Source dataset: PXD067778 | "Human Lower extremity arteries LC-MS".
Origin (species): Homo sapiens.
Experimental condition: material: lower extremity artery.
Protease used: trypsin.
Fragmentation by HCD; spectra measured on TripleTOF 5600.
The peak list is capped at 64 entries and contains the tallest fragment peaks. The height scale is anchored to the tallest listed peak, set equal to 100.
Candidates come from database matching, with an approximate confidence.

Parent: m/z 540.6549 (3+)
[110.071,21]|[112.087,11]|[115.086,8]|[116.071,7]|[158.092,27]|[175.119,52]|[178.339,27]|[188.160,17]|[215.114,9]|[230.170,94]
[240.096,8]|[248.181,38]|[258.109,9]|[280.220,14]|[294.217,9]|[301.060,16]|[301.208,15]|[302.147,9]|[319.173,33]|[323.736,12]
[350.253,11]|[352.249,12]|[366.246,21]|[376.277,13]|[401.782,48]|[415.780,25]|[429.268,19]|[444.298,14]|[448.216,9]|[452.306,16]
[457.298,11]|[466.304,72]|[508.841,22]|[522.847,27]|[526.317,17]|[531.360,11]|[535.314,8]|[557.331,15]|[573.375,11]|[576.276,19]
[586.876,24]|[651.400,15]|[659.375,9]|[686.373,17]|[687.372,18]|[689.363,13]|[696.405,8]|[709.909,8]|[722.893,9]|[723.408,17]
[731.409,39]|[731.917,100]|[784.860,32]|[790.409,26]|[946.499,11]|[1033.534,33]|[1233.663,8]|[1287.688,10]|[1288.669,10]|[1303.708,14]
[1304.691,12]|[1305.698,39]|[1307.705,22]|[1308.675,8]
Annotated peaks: 175.119 (y(1) +R) | 319.173 (y(3) +SG) | 448.216 (y(4) +E) | 576.276 (y(5) +Q) | 689.363 (y(6) +I) | 790.409 (y(7) +T) | 946.499 (y(9) +GV) | 1033.534 (y(10) +S) | 294.217 (b(1)^2 +(tmt)-K(tmt)) | 366.246 (b(3)^2 +SG) | 415.780 (b(4)^2 +V) | 466.304 (b(5)^2 +T) | 522.847 (b(6)^2 +I) | 586.876 (b(7)^2 +Q) | 651.400 (b(8)^2 +E) | 158.092 (y(1)-NH3) | 215.114 (y(2)-NH3) | 302.147 (y(3)-NH3) | 457.298 (b(5)-H2O^2) | 112.087 (immonium R-NH3) | 230.170 (intact tag)
Leading candidate: (tmt)-K(tmt)SGVTIQESGR (0.99)
Modifications: a TMT 6/10/11-plex tag on the N-terminus and a TMT 6/10/11-plex tag on K1 | Elemental formula: C63[13C]8H124N18[15N]2O22 | Precursor error: +1.3 ppm | Matched intensity: 41% | Bond coverage: 9 of 10 | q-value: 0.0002 | Protein match: Isoform 2 of Synaptopodin-2 (SYNPO2, Q9UMS6-2) | Position in protein: 1078-1088 | Taxon: Homo sapiens | Residues the ladder does not order: S9-G10